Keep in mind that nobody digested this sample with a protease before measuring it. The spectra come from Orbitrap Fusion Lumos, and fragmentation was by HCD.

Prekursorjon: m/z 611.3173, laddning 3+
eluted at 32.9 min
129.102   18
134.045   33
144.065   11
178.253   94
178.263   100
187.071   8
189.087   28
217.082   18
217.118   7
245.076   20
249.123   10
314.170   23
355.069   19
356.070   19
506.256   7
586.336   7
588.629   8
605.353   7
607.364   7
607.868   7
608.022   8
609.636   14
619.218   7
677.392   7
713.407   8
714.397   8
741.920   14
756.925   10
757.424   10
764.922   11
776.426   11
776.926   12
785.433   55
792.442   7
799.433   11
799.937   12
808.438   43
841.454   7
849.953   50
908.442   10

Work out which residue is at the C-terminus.
It is aspartate (D).

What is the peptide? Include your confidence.
DTSTIVRKKALPDSGED (high, 99%)

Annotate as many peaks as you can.
785.433: b15++
849.953: b16++
808.438: y15++
134.045: y1+
189.087: a2+
245.076: y2-H2O+
217.082: b2+
776.926: b15-NH3++
799.937: y15-H2O++ 13C
764.922: y14++
799.433: y15-H2O++
776.426: b15-H2O++
757.424: b14++ 13C
756.925: b14++
714.397: y13++
713.407: b13++
187.071: int. GE
607.868: b11++ 13C
619.218: y6+
841.454: b16-NH3++
607.364: b11++